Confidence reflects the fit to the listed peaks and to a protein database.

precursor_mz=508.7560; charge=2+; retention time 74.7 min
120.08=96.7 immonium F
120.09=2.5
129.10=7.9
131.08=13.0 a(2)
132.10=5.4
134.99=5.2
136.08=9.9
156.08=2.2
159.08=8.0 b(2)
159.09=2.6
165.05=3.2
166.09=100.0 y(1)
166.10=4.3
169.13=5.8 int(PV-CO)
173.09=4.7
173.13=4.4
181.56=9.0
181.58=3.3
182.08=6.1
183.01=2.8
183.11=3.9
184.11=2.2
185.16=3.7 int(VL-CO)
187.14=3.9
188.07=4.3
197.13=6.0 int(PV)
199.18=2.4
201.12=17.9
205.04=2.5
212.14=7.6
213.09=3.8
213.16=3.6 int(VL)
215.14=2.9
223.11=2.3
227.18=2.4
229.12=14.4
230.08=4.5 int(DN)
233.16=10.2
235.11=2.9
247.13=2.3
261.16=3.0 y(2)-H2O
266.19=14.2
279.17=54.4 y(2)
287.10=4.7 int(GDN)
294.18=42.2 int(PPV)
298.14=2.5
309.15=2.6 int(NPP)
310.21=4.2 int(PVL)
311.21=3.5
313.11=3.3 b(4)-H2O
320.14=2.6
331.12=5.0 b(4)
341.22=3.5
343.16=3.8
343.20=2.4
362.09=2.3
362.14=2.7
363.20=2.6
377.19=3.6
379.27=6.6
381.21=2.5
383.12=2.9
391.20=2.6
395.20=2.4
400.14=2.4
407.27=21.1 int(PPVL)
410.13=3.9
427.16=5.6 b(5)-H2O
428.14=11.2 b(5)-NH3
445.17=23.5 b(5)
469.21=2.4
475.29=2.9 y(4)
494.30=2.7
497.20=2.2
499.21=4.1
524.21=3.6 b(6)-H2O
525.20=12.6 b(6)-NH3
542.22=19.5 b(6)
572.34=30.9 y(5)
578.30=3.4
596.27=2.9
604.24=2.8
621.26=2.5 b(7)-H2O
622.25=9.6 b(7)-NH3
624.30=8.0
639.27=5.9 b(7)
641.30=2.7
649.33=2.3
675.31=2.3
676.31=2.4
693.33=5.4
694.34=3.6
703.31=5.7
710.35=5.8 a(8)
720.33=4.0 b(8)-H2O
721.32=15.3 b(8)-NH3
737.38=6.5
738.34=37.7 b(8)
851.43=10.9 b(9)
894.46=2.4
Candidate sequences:
* SAGDNPPVLF 99%
Mods: none | Formula: C46H69N11O15 | Calculated mass: 1015.4975 Da | Mass error: -0.0 ppm | Intensity explained: 67% | Bonds covered: 7 of 9 | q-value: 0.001 | Precursor neutral mass: 1015.497 Da

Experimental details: Organism of origin: Homo sapiens. enzyme=chymotrypsin. Acquisition details: instrument Orbitrap Eclipse, fragmentation HCD.